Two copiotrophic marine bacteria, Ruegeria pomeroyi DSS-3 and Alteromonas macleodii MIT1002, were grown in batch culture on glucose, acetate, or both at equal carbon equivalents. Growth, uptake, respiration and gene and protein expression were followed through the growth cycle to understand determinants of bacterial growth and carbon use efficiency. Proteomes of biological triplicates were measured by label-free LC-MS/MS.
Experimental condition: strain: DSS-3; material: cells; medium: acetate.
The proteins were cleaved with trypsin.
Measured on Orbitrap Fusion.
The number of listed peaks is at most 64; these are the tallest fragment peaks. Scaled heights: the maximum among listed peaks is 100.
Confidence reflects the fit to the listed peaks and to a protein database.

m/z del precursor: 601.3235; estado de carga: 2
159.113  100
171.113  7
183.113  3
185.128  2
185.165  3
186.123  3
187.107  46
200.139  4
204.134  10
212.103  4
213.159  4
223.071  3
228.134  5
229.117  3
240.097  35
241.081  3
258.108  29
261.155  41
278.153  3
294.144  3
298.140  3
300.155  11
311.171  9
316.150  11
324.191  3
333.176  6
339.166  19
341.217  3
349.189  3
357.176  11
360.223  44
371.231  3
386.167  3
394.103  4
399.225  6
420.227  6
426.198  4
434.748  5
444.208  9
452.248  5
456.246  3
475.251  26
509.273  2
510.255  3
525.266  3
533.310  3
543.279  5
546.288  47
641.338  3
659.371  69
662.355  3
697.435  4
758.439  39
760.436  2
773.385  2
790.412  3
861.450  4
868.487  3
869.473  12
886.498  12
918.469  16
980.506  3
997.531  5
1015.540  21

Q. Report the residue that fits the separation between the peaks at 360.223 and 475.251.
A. The spacing of 115.028 matches aspartate (D), whose residue mass is 115.027.

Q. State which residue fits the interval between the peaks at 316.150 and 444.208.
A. Gap 128.058: glutamine (Q), residue mass 128.059.

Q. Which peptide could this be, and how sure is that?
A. SVEQVLADVGGK (99%)

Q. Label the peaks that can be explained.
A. [(159.11, "a2"), (185.13, "internal-LA"), (185.17, "internal-VL-CO"), (186.12, "y2-H2O"), (187.11, "b2"), (200.14, "internal-QV-CO"), (204.13, "y2"), (213.16, "internal-VL"), (228.13, "internal-QV"), (229.12, "internal-VE"), (240.10, "internal-EQ-H2O"), (258.11, "internal-EQ"), (261.16, "y3"), (298.14, "b3-H2O"), (300.16, "internal-LAD"), (316.15, "b3"), (339.17, "internal-VEQ-H2O"), (341.22, "internal-QVL"), (357.18, "internal-VEQ"), (360.22, "y4"), (399.23, "internal-VLAD"), (426.20, "b4-H2O"), (434.75, "y9-H2O^2+"), (444.21, "b4"), (456.25, "internal-VEQV"), (475.25, "y5"), (525.27, "b5-H2O"), (543.28, "b5"), (546.29, "y6"), (659.37, "y7"), (758.44, "y8"), (868.49, "y9-H2O"), (869.47, "y9-NH3"), (886.50, "y9"), (980.51, "b10-H2O"), (997.53, "y10-H2O"), (1015.54, "y10")]

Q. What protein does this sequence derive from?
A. Tryptophan--tRNA ligase (trpS, Q5LWF0, Ruegeria pomeroyi), residues 263 to 274.

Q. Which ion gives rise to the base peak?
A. The peak at m/z 159.113 is assigned to a2, which represents the first 2 residues (SV), charge 1+, minus CO.

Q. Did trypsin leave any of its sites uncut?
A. Count: 0.